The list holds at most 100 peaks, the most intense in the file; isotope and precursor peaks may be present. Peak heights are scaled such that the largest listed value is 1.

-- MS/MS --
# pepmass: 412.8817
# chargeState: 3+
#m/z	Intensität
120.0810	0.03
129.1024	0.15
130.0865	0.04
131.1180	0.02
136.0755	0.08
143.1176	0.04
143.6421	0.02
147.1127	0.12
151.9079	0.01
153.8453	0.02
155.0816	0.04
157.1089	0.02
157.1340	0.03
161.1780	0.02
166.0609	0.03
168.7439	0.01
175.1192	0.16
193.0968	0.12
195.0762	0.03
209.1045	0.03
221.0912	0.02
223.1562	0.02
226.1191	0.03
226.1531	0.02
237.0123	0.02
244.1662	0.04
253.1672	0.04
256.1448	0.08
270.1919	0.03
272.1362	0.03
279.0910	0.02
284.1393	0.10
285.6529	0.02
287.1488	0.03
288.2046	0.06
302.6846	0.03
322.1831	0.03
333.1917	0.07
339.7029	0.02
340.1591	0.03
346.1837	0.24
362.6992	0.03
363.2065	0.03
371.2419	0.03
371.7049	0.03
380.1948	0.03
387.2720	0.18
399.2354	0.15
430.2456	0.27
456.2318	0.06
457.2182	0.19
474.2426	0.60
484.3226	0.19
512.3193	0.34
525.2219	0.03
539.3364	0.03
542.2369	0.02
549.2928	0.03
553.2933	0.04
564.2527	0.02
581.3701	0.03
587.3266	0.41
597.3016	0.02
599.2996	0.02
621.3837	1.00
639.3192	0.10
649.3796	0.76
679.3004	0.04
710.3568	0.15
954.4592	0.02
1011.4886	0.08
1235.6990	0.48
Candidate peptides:
1) KPGANMAHPWK - 90%
PTMs: none
Precursor mass error: -0.1 ppm
Backbone bonds with an ion: 6 of 10
Measured neutral mass: 1235.623 Da
Peak identities:
129.1024  y1-H2O
130.0865  y1-NH3
147.1127  y1
226.1191  b5-NH3²⁺
226.1531  b2
333.1917  y2
430.2456  y3
549.2928  y4-H2O
599.2996  b6
954.4592  y8
1011.4886  y9

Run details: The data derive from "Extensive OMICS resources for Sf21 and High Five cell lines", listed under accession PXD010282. Species listed for the study: Spodoptera frugiperda and Trichoplusia ni. Sample details: strain: High Five; material: cells; extract: tryptic peptides, high pH reversed-phase prefractionated; method: MaxQuant Andromeda peak list, HCD FTMS. The digestion used trypsin. Fragments with a clear isotope pattern were recalculated as singly charged ions.